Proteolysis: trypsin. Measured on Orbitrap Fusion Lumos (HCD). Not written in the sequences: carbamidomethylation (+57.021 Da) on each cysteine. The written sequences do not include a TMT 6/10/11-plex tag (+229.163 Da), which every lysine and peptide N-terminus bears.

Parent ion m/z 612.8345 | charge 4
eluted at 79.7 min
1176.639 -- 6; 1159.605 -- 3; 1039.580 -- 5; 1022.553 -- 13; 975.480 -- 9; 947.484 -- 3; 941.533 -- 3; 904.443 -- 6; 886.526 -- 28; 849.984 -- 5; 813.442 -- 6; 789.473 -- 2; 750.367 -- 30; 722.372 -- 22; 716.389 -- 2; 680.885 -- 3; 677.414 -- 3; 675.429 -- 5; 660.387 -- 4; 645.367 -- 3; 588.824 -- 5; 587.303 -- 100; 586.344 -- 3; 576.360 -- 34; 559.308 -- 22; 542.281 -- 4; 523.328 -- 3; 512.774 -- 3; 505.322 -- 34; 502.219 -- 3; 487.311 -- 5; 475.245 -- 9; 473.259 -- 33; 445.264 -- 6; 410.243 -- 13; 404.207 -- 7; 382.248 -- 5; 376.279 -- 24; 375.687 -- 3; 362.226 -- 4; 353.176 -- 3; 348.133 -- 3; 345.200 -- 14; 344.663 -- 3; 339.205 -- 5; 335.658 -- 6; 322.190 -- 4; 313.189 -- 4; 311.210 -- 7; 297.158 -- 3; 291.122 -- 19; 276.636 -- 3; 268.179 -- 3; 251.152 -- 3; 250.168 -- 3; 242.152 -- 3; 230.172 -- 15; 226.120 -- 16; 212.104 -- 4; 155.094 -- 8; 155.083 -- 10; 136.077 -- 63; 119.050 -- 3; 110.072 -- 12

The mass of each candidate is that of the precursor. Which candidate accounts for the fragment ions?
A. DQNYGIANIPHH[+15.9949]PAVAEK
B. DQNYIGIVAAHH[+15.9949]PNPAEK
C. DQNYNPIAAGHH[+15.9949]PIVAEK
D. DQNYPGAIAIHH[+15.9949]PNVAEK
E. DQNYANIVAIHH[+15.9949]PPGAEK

D: DQNYPGAIAIHH[+15.9949]PNVAEK. Series b and y, matched ions: 9 for A, 8 for B, 9 for C, 19 for D and 9 for E.

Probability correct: 0.85
Marked peaks:
- 110.072: H immonium
- 136.077: Y immonium
- 155.083: internal PG
- 212.104: internal PN
- 226.120: internal PGA
- 230.172: cleaved tag
- 242.152: internal GAI
- 251.152: internal IH
- 291.122: internal HH[+15.9949]
- 313.189: internal GAIA
- 322.190: internal AIH
- 339.205: internal PGAI
- 345.200: b(1)
- 376.279: y(1)
- 404.207: internal IHH[+15.9949]
- 410.243: internal PGAIA
- 445.264: a(2)
- 473.259: b(2)
- 475.245: internal AIHH[+15.9949]
- 487.311: y(2)-H2O
- 502.219: internal HH[+15.9949]PN
- 505.322: y(2)
- 523.328: internal PGAIAI
- 559.308: a(3)
- 576.360: y(3)
- 587.303: b(3)
- 588.824: y(8)^2
- 645.367: y(9)^2
- 675.429: y(4)
- 680.885: y(10)^2
- 722.372: a(4)
- 750.367: b(4)
- 789.473: y(5)
- 849.984: y(14)^2
- 886.526: y(6)
- 904.443: b(6)
- 947.484: a(7)
- 975.480: b(7)
- 1022.553: y(7)-NH3
- 1039.580: y(7)
- 1159.605: b(9)
- 1176.639: y(8)